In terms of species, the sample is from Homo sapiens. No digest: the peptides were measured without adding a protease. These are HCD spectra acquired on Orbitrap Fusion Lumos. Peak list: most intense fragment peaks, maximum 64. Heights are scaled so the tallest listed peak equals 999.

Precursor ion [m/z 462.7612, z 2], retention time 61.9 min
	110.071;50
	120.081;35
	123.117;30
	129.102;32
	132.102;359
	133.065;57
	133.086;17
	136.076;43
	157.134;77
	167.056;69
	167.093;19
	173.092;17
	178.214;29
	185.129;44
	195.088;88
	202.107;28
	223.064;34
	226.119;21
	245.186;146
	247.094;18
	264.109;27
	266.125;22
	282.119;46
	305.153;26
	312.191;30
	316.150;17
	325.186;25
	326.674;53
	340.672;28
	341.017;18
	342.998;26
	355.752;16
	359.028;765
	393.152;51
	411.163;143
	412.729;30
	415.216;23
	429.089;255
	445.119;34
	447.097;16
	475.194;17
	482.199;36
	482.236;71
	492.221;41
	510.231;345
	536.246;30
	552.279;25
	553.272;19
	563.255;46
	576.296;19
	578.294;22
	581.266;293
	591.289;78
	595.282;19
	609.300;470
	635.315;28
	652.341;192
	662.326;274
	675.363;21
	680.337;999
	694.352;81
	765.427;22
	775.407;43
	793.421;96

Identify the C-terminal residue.
L/I = leucine or isoleucine.

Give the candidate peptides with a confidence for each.
GHSEVVAIL, 0.99

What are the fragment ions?
680.337,b7
609.300,b6
132.102,y1
510.231,b5
662.326,b7-H2O
652.341,a7
245.186,y2
411.163,b4
793.421,b8
195.088,b2
591.289,b6-H2O
157.134,internal AI-CO
482.236,a5
393.152,b4-H2O
110.071,Imm-H
282.119,b3
185.129,internal AI
775.407,b8-H2O
492.221,b5-H2O
340.672,b7²⁺
264.109,b3-H2O
305.153,b6²⁺
415.216,internal SEVV
765.427,a8
167.093,a2
316.150,internal SEV

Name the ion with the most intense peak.
m/z 680.337 is due to b7, that is, the first 7 residues (GHSEVVA), charge 1+.

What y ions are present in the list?
y1 and y2.

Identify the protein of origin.
E3 ubiquitin-protein ligase HECTD1 (HECTD1, Q9ULT8), residues 471 to 479.